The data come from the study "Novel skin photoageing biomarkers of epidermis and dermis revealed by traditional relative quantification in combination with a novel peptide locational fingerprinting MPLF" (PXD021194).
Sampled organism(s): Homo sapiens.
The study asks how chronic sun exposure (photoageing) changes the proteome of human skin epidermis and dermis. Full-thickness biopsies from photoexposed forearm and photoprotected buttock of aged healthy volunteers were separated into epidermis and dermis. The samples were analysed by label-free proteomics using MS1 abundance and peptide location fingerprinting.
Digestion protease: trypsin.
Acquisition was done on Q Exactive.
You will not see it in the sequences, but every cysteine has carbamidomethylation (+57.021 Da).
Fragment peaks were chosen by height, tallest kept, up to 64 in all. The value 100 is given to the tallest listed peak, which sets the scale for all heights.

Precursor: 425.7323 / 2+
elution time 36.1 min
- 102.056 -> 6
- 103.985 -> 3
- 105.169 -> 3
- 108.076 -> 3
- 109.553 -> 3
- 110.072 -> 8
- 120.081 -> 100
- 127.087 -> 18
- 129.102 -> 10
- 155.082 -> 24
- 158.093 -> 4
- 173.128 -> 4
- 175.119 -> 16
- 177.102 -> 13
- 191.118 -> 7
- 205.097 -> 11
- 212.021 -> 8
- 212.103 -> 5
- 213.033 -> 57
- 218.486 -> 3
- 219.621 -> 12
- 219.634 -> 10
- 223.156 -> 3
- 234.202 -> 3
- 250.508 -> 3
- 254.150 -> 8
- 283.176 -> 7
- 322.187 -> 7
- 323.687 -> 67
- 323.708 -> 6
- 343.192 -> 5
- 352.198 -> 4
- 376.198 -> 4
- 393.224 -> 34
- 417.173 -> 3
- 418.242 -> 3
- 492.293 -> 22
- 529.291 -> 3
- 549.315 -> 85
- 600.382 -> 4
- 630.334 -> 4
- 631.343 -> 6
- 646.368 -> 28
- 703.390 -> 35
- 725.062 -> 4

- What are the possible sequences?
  {"FGPGVAFR": 0.99}

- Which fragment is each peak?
  imm F 120.081
internal GP-CO 127.087
internal GP 155.082
y1-NH3 158.093
y1 175.119
a2 177.102
b2 205.097
internal GPG 212.103
internal PGV 254.150
y2 322.187
y6^2 323.687
y7^2 352.198
y3-NH3 376.198
y3 393.224
y4 492.293
y5 549.315
y6 646.368
y7 703.390

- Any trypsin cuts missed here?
  None were missed.

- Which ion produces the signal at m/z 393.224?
  Assignment for m/z 393.224: y3, i.e. the last 3 residues (AFR), charge 1+.

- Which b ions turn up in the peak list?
  b2.

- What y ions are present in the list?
  y1, y2, y3, y4, y5, y6 and y7.